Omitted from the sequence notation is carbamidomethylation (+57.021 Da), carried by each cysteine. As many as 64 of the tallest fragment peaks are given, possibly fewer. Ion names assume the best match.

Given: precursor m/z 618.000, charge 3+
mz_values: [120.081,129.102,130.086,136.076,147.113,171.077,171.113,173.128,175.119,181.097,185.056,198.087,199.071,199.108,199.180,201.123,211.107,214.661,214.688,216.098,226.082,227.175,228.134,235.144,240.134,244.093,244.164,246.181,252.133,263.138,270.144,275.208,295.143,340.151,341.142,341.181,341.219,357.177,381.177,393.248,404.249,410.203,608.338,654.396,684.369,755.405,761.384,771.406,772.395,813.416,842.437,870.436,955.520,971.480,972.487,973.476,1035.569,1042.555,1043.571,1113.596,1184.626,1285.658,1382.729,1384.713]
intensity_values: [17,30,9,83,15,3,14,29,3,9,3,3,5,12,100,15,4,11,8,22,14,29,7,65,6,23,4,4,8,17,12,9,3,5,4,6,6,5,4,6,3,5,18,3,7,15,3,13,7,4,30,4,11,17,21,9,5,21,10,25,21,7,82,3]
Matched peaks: {"199.180": "a2", "136.076": "immonium Y", "1382.729": "y13", "129.102": "y1-18", "842.437": "y7", "173.128": "int. SL-28", "227.175": "b2", "1113.596": "y10", "244.093": "int. NE", "216.098": "int. NE-28", "1042.555": "y9", "1184.626": "y11", "608.338": "y5", "120.081": "immonium F", "201.123": "int. SL", "147.113": "y1", "171.113": "int. PT-28", "226.082": "int. NE-18", "771.406": "y6", "199.108": "int. PT", "270.144": "int. PTA", "955.520": "y8", "275.208": "y2", "181.097": "int. PT-18", "130.086": "y1-17", "252.133": "int. PTA-18", "1285.658": "y12", "228.134": "int. IN", "341.219": "b3", "341.181": "int. PTAA", "357.177": "int. INE", "813.416": "y15^2+", "404.249": "y3"}
Best match: IINEPTAASLAYGFEKK [99%]
Modified residues: none
Calculated monoisotopic mass: 1850.9778 Da
Intensity explained: 73%
Backbone bonds with an ion: 14 of 16
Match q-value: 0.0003
Measured neutral mass: 1850.978 Da

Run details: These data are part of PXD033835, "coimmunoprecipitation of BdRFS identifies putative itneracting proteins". Sample species: Brachypodium distachyon. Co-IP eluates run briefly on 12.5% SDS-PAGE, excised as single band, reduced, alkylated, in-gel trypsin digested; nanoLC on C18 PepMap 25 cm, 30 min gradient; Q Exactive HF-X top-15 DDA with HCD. Sample details: material: leaf; health: healthy; extract: co-immunoprecipitation eluate, in-gel trypsin digest. Protein cleavage by trypsin. Fragment peaks have been charge-reduced to 1+ wherever their charge could be determined.